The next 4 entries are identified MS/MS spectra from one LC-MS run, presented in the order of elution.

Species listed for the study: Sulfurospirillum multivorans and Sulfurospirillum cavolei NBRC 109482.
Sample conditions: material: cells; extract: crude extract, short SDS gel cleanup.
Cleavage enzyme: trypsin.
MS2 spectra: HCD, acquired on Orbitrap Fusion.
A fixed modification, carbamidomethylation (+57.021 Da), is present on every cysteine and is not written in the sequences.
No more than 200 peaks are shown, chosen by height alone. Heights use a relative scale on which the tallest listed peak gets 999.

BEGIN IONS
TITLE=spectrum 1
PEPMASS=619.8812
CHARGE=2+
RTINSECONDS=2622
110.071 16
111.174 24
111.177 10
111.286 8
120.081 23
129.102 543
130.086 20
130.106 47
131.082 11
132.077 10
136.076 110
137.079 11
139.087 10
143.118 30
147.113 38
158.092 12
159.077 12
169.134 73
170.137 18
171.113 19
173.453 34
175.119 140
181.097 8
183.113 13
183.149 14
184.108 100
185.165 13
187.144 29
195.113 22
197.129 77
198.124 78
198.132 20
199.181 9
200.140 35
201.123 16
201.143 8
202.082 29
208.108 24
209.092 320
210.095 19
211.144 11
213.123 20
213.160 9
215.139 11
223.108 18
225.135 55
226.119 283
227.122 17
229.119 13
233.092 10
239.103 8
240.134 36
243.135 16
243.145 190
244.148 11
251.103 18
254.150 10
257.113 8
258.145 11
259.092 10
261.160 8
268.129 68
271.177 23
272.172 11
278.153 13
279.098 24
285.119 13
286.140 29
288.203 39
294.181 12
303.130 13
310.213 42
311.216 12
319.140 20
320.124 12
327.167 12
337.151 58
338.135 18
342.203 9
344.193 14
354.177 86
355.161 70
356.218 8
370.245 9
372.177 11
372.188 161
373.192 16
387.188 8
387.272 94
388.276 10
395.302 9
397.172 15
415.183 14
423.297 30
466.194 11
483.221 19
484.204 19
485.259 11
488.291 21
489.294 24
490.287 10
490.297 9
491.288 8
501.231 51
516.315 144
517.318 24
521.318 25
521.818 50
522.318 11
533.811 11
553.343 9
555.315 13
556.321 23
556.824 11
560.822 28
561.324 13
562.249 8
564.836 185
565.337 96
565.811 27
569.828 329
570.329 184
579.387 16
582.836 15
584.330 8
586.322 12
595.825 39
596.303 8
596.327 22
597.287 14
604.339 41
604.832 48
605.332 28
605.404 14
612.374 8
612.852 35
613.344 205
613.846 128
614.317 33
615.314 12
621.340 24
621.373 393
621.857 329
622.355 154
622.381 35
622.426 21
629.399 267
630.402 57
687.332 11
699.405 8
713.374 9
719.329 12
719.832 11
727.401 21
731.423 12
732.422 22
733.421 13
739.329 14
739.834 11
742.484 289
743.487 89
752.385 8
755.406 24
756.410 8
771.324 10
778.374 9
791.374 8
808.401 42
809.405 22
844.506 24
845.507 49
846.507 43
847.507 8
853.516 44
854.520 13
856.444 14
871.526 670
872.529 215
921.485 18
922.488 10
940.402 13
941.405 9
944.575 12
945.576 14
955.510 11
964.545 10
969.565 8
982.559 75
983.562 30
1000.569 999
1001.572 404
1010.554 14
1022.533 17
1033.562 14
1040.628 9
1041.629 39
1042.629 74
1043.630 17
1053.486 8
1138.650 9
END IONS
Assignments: y(1) +K = 147.113; y(2) +M = 278.153; y(4) +PI = 488.291; b(2) +AK = 200.140; b(6) = 622.426; y(1)-H2O = 129.102; y(1)-NH3 = 130.086; b(2)-NH3 = 183.113; b(6)-NH3 = 605.404; b(9)-NH3 = 944.575; y(1)-H2O iso1 = 130.106; b(2) iso1 = 201.143; b(9)-NH3 iso1 = 945.576
Assignment: AKPVILEPIMK (prob. 90%)
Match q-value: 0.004 | Organism: Sulfurospirillum multivorans | Order not shown by the fragments: A1-K2, P3-L6, P8-I9

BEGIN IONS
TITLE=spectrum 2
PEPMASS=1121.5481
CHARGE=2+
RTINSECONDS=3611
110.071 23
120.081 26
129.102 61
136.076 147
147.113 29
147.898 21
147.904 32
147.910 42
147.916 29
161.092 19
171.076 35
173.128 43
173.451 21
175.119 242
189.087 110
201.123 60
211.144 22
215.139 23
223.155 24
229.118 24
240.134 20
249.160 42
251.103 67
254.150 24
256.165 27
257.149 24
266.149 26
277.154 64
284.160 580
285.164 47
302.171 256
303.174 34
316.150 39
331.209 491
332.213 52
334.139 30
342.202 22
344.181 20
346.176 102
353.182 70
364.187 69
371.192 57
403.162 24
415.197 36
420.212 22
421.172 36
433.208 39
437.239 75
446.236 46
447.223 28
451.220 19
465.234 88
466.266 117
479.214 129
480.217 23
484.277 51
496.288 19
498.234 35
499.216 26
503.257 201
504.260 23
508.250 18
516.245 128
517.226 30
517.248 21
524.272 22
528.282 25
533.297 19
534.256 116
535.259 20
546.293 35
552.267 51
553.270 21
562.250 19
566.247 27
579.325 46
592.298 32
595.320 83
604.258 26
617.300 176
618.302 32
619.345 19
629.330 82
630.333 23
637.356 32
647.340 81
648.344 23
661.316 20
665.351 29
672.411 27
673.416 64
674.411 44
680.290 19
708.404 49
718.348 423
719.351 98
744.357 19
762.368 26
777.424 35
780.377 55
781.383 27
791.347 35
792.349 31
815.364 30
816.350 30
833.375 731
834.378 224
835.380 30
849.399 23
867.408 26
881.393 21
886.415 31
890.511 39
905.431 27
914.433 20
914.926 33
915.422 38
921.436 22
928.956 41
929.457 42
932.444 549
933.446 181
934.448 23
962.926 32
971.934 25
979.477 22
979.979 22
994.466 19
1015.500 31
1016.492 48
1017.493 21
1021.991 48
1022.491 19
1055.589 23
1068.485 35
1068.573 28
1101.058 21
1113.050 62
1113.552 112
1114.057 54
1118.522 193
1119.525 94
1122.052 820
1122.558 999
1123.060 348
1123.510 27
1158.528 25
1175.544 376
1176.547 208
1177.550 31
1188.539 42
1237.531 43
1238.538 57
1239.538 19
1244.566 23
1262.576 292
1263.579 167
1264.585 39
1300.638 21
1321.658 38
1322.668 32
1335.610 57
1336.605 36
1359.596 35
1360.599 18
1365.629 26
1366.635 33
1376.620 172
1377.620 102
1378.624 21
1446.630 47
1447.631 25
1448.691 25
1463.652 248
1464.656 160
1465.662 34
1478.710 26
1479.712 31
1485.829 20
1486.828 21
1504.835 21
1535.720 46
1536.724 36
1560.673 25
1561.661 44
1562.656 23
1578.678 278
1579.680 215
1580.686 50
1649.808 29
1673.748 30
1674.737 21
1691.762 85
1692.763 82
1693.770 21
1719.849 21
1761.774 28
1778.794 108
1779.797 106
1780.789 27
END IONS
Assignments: y(1) +R = 175.119; y(4) +AFD = 508.250; y(10) = 1237.531; y(11) +K = 1365.629; y(12) +L = 1478.710; b(2) +LS = 201.123; b(3) +T = 302.171; b(3)-H2O = 284.160; a(2) = 173.128; immonium F = 120.081; immonium Y = 136.076; b(3)-H2O iso1 = 285.164; b(3) iso1 = 303.174; y(10) iso1 = 1238.538; y(10) iso2 = 1239.538; y(11) iso1 = 1366.635; y(12) iso1 = 1479.712
Assignment: LSTLGYELKDEEINEAFDR (prob. 90%)
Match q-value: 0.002 | Organism: Sulfurospirillum multivorans | Order not shown by the fragments: L1-S2, L4-E7, D10-E15, A16-D18

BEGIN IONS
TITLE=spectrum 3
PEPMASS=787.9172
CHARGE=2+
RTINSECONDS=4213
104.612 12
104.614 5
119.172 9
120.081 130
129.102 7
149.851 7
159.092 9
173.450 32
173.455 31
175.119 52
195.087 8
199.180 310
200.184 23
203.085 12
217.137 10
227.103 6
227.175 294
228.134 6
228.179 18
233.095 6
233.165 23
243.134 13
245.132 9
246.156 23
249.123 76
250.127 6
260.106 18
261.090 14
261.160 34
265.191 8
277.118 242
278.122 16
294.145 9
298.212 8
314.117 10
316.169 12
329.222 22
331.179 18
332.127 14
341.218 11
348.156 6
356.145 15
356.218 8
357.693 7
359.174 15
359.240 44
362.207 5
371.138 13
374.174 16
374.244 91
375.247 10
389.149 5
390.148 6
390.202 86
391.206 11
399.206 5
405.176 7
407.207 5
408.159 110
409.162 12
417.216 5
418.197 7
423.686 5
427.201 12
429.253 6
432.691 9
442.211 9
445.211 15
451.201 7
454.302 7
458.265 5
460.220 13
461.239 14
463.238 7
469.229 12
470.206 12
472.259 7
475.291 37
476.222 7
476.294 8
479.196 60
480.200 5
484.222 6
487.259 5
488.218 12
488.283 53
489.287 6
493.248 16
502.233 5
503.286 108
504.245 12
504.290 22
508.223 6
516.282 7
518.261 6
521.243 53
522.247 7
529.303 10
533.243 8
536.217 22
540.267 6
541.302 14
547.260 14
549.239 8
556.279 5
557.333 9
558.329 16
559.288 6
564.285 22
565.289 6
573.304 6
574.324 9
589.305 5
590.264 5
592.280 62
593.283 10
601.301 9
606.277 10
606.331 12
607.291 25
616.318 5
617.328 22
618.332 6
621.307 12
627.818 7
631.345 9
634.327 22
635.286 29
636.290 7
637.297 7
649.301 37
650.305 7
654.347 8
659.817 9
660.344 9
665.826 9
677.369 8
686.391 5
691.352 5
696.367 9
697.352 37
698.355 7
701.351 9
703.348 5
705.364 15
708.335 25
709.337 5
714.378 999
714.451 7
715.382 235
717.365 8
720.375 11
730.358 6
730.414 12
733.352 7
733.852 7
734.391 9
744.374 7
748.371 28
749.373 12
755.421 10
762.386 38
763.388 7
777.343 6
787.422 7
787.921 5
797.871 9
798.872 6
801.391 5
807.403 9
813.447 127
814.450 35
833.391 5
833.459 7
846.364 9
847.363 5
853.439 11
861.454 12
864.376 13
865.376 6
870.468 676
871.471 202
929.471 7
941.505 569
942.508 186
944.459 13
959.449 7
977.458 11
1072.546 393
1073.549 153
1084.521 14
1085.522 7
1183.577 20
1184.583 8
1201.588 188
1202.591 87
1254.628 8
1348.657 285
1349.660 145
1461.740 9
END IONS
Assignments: y(1) +R = 175.119; y(2) +A = 246.156; y(3) +L = 359.240; y(4) +E = 488.283; y(5) +E = 617.328; y(6) +P = 714.378; y(7) +V = 813.447; y(8) +G = 870.468; y(9) +A = 941.505; y(10) +M = 1072.546; y(11) +E = 1201.588; y(11)^2 = 601.301; y(12) +F = 1348.657; y(13) +I = 1461.740; b(2) +II = 227.175; b(3) +F = 374.244; b(4) +E = 503.286; b(5) +M = 634.327; b(6) +A = 705.364; b(7) +G = 762.386; b(8) +V = 861.454; y(6)-H2O = 696.367; y(6)-NH3 = 697.352; y(8)-NH3 = 853.439; y(11)-H2O = 1183.577; y(12)-H2O^2 = 665.826; b(5)-H2O = 616.318; b(7)-H2O = 744.374; a(2) = 199.180; a(4) = 475.291; a(5) = 606.331; a(6) = 677.369; a(7) = 734.391; a(8) = 833.459; precursor^2 = 787.921; internal MA = 203.085; internal PE = 227.103; internal AGV = 228.134; internal EM-CO = 233.095; internal IF-CO = 233.165; internal EL = 243.134; internal FE-CO = 249.123; internal MAG = 260.106; internal EM = 261.090; internal IF = 261.160; internal FE = 277.118; internal EMA-H2O = 314.117; internal EMA = 332.127; internal PEE = 356.145; internal MAGV = 359.174; internal EMAG = 389.149; internal FEM-H2O = 390.148; internal IFE = 390.202; internal FEM = 408.159; internal PEEL = 469.229; internal FEMA = 479.196; internal IFEM = 521.243; internal PEELA = 540.267; immonium F = 120.081; a(2) iso1 = 200.184; b(2) iso1 = 228.179; internal FE-CO iso1 = 250.127; internal FE iso1 = 278.122; b(3) iso1 = 375.247; internal IFE iso1 = 391.206; internal FEM iso1 = 409.162; a(4) iso1 = 476.294; internal FEMA iso1 = 480.200; y(4) iso1 = 489.287; b(4) iso1 = 504.290; internal IFEM iso1 = 522.247; y(5) iso1 = 618.332; y(6)-NH3 iso1 = 698.355; y(6) iso1 = 715.382; b(7) iso1 = 763.388; y(7) iso1 = 814.450; y(8) iso1 = 871.471; y(9) iso1 = 942.508; y(10) iso1 = 1073.549; y(11)-H2O iso1 = 1184.583; y(11) iso1 = 1202.591; y(12) iso1 = 1349.660
Assignment: IIFEMAGVPEELAR (prob. 99%)
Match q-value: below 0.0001 | Organism: Sulfurospirillum multivorans | Order not shown by the fragments: none
Likely also present: GHGPAWGNSLFEDNAEFGLGM(ox)HVATETMR, 4+, precursor 787.61. Ions: b(2) = 195.087; y(3) = 407.207; b(6) = 606.277; y(5) = 637.297; y(6) = 708.335; b(8) = 777.343; y(7) = 807.403; b(9) = 864.376; y(8) = 944.459; b(10) = 977.458

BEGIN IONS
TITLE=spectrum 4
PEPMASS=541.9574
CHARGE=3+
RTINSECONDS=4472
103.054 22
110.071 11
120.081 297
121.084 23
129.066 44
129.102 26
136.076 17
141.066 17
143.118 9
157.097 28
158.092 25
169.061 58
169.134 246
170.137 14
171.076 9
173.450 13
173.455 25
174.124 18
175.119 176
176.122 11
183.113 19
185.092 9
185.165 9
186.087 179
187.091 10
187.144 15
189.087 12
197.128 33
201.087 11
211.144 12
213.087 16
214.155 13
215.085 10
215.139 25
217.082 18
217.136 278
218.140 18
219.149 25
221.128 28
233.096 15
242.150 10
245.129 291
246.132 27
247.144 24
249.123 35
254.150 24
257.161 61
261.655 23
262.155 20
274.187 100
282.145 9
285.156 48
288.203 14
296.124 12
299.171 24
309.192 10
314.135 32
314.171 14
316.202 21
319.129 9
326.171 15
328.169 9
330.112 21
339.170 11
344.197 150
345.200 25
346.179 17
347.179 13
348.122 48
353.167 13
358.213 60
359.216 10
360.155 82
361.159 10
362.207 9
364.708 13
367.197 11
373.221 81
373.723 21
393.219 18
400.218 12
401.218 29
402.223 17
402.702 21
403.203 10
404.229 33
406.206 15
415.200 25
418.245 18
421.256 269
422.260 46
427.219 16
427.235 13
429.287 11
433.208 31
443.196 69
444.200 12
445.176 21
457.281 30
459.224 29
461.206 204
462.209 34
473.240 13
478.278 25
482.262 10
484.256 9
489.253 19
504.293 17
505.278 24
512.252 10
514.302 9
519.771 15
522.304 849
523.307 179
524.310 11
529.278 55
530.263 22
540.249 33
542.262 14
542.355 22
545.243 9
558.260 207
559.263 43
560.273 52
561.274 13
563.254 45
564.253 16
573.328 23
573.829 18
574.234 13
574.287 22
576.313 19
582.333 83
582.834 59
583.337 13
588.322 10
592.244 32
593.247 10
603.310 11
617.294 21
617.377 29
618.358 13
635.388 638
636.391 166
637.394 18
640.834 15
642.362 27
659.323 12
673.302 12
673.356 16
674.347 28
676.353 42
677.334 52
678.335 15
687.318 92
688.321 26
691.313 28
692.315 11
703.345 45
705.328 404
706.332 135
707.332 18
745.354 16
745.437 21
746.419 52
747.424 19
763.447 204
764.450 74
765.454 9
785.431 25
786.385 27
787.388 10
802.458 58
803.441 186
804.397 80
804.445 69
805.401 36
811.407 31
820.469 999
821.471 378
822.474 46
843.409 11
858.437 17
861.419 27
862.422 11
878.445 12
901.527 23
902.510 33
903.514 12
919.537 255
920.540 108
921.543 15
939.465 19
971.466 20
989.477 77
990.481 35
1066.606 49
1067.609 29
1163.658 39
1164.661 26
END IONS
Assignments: y(1) +R = 175.119; y(2) +V = 274.187; y(3) +F = 421.256; y(4) +T = 522.304; y(4)^2 = 261.655; y(5) +L = 635.388; y(6) +Q = 763.447; y(7) +G = 820.469; y(8) +V = 919.537; y(9) +F = 1066.606; y(10) +P = 1163.658; y(10)^2 = 582.333; b(2) +IM = 245.129; b(3) +T = 346.179; b(4) +D = 461.206; b(5) +P = 558.260; b(6) +F = 705.328; b(7) +V = 804.397; b(8) +G = 861.419; b(9) +Q = 989.477; y(1)-NH3 = 158.092; y(2)-NH3 = 257.161; y(3)-NH3 = 404.229; y(4)-H2O = 504.293; y(4)-NH3 = 505.278; y(5)-H2O = 617.377; y(5)-NH3 = 618.358; y(5)-H2O^2 = 309.192; y(6)-H2O = 745.437; y(6)-NH3 = 746.419; y(6)-H2O^2 = 373.221; y(7)-H2O = 802.458; y(7)-NH3 = 803.441; y(8)-H2O = 901.527; y(8)-NH3 = 902.510; y(10)-H2O^2 = 573.328; b(3)-H2O = 328.169; b(4)-H2O = 443.196; b(5)-H2O = 540.249; b(6)-H2O = 687.318; b(7)-H2O = 786.385; b(8)-H2O = 843.409; b(9)-H2O = 971.466; a(2) = 217.136; a(4) = 433.208; a(5) = 530.263; a(6) = 677.334; internal VG-CO = 129.102; internal VG = 157.097; internal DP-CO = 185.092; internal GQ = 186.087; internal LT-CO = 187.144; internal TD-CO = 189.087; internal LT-H2O = 197.128; internal DP = 213.087; internal QL-CO = 214.155; internal MT-H2O = 215.085; internal LT = 215.139; internal TD = 217.082; internal FV-CO = 219.149; internal TF-CO = 221.128; internal MT = 233.096; internal QL = 242.150; internal FV = 247.144; internal TF = 249.123; internal VGQ = 285.156; internal TDP-H2O = 296.124; internal GQL = 299.171; internal TDP = 314.135; internal MTD-H2O = 330.112; internal PFV = 344.197; internal MTD = 348.122; internal DPF = 360.155; internal LTF = 362.207; internal GQLT = 400.218; internal PFVG = 401.218; internal MTDP = 445.176; internal DPFV = 459.224; internal PFVGQ = 529.278; internal PFVGQL = 642.362; immonium F = 120.081; immonium F iso1 = 121.084; y(1) iso1 = 176.122; internal GQ iso1 = 187.091; a(2) iso1 = 218.140; b(2) iso1 = 246.132; internal PFV iso1 = 345.200; internal DPF iso1 = 361.159; y(6)-H2O^2 iso1 = 373.723; internal PFVG iso1 = 402.223; y(3) iso1 = 422.260; b(4)-H2O iso1 = 444.200; b(4) iso1 = 462.209; y(4) iso1 = 523.307; y(4) iso2 = 524.310; b(5) iso1 = 559.263; y(10)-H2O^2 iso1 = 573.829; y(10)^2 iso1 = 582.834; y(10)^2 iso2 = 583.337; y(5) iso1 = 636.391; y(5) iso2 = 637.394; a(6) iso1 = 678.335; b(6)-H2O iso1 = 688.321; b(6) iso1 = 706.332; b(6) iso2 = 707.332; y(6)-NH3 iso1 = 747.424; y(6) iso1 = 764.450; y(6) iso2 = 765.454; b(7)-H2O iso1 = 787.388; y(7)-NH3 iso1 = 804.445; b(7) iso1 = 805.401; y(7) iso1 = 821.471; y(7) iso2 = 822.474; b(8) iso1 = 862.422; y(8)-NH3 iso1 = 903.514; y(8) iso1 = 920.540; y(8) iso2 = 921.543; b(9) iso1 = 990.481; y(9) iso1 = 1067.609; y(10) iso1 = 1164.661
Assignment: IMTDPFVGQLTFVR (prob. 99%)
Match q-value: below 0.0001 | Organism: Sulfurospirillum multivorans | Order not shown by the fragments: I1-M2